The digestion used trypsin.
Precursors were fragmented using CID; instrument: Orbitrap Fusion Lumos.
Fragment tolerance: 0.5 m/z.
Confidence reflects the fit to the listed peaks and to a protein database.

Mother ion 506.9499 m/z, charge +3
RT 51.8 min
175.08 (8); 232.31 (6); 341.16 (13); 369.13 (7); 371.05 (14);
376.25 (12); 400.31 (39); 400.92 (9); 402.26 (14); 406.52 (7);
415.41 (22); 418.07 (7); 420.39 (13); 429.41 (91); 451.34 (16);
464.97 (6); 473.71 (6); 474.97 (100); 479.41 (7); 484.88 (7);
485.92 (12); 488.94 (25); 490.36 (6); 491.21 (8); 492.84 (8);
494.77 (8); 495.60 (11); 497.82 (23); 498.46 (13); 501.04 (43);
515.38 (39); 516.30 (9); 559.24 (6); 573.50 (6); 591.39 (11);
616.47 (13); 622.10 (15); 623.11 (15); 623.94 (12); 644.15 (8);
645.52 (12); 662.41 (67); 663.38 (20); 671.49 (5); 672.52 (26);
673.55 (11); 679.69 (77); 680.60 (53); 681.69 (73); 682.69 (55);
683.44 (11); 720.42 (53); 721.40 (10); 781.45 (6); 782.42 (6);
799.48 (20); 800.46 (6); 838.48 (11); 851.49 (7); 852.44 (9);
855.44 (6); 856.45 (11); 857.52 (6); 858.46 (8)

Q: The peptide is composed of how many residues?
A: 10 residues in total.

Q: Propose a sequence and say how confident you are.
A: [+304.2071]-AQSEHFINLR
P(correct): 99%

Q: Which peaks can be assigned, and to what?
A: 429.41 = b5²⁺ | 662.41 = y5 | 720.42 = b4 | 501.04 = p-H2O³⁺ | 400.31 = y6²⁺ | 515.38 = y4 | 799.48 = y6 | 663.38 = y5 13C | 402.26 = y3 | 420.39 = b5-H2O²⁺ | 616.47 = b8²⁺ | 376.25 = b1 | 591.39 = b3 | 721.40 = b4 13C | 516.30 = y4 13C | 175.08 = y1 | 782.42 = y6-NH3 | 559.24 = b7²⁺ | 800.46 = y6 13C | 464.97 = y7²⁺

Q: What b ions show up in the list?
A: b1, b3, b4, b5, b7 and b8.

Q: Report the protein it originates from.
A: Calpain-1 catalytic subunit (Capn1, P97571), residues 471 to 480.